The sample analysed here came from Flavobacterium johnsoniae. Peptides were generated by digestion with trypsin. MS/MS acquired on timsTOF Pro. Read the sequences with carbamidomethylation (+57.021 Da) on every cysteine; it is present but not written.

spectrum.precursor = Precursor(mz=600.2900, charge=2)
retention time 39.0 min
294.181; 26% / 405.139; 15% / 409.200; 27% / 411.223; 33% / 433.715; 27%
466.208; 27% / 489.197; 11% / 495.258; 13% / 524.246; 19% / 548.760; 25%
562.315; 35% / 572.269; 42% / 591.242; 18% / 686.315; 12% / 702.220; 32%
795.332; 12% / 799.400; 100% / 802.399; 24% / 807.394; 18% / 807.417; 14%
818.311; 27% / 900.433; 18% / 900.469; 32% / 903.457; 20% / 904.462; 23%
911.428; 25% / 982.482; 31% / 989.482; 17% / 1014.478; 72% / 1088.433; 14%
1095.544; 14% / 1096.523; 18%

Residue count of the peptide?
10 residues.

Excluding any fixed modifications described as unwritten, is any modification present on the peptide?
No.

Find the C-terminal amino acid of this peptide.
Lysine, symbol K.

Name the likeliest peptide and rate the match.
NANTLNYDFK, 99%

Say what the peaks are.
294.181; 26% y2 / 405.139; 15% n/a / 409.200; 27% n/a / 411.223; 33% n/a / 433.715; 27% n/a
466.208; 27% n/a / 489.197; 11% n/a / 495.258; 13% n/a / 524.246; 19% n/a / 548.760; 25% n/a
562.315; 35% n/a / 572.269; 42% y4 / 591.242; 18% n/a / 686.315; 12% y5 / 702.220; 32% n/a
795.332; 12% n/a / 799.400; 100% y6 / 802.399; 24% n/a / 807.394; 18% n/a / 807.417; 14% n/a
818.311; 27% n/a / 900.433; 18% y7 / 900.469; 32% n/a / 903.457; 20% n/a / 904.462; 23% n/a
911.428; 25% n/a / 982.482; 31% n/a / 989.482; 17% n/a / 1014.478; 72% y8 / 1088.433; 14% n/a
1095.544; 14% n/a / 1096.523; 18% n/a

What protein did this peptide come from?
TonB-linked outer membrane protein, SusC/RagA family (SAMN05444388_103166, A0A1M5KPX7), residues 519 to 528; the same sequence is also encoded elsewhere (other genes: 1).

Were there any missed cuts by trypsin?
No.